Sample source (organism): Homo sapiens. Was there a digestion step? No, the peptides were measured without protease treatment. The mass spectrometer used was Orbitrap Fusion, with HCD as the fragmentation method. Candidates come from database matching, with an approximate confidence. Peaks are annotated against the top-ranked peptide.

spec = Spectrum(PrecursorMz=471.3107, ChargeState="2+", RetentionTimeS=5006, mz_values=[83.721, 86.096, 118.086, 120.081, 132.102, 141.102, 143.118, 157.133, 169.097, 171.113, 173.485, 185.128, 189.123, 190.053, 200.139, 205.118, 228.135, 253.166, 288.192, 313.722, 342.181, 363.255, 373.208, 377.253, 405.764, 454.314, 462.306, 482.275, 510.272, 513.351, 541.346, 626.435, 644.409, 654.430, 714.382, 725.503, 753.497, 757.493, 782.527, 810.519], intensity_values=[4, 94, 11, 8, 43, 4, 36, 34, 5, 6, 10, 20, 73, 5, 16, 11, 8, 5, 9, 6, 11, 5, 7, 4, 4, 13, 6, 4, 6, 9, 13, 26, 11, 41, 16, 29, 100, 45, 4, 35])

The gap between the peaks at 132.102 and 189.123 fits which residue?
A residue mass of 57.021, that of glycine (G), matches the observed gap of 57.021.

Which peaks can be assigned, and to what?
L/I immonium = 86.096; y1 = 132.102; a2 = 157.133; y2-H2O = 171.113; b2 = 185.128; y2 = 189.123; y3 = 288.192; b7 2+ = 377.253; b8 2+ = 405.764; b4 = 454.314; parent-H2O 2+ = 462.306; a5 = 513.351; b5 = 541.346; a6 = 626.435; y6 = 644.409; b6 = 654.430; a7 = 725.503; b7 = 753.497; y7 = 757.493; a8 = 782.527; b8 = 810.519

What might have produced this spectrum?
ALLRSLVGL [very strong]

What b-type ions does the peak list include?
b2, b4, b5, b6, b7 and b8.

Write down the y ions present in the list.
y1, y2, y3, y6 and y7.

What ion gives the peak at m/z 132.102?
Peak m/z 132.102 -> y1: the last residue (L), charge 1+.

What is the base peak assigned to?
The ion b7 gives the peak at m/z 753.497; it corresponds to the first 7 residues (ALLRSLV), charge 1+.